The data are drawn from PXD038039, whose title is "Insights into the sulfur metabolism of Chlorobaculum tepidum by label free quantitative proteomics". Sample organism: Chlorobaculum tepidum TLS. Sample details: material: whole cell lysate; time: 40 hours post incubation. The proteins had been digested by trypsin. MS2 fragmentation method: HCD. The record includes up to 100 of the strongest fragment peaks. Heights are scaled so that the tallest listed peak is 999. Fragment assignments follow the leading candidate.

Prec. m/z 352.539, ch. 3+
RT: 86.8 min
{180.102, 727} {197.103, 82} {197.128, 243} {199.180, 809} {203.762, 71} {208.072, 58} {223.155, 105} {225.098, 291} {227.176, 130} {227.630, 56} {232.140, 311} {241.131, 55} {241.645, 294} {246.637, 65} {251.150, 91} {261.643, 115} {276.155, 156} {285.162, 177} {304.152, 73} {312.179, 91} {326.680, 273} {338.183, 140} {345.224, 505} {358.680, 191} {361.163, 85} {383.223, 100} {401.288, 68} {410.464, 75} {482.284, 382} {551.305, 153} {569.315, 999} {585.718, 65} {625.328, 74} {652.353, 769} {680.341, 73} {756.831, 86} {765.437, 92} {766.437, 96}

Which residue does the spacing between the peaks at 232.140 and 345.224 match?
The spacing of 113.084 matches leucine or isoleucine (L/I), whose residue mass is 113.084.

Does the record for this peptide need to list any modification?
Yes, as follows: oxidation on M4.

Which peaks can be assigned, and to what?
232.14	y2 +GR
345.22	y3 +L
482.28	y4 +H
241.65	y4++
569.32	y5 +S
285.16	y5++
358.68	y6++ +M(+15.99)
227.18	b2 +LI
551.31	y5-H2O
276.16	y5-H2O++
652.35	y6-CH4SO
326.68	y6-CH4SO++
765.44	y7-CH4SO
199.18	a2
197.10	SH-CO internal
223.16	HL-CO internal
225.10	SH internal
251.15	HL internal
338.18	SHL internal

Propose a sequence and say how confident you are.
LILM(+15.99)SHLGR [99%]

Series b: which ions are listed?
b2.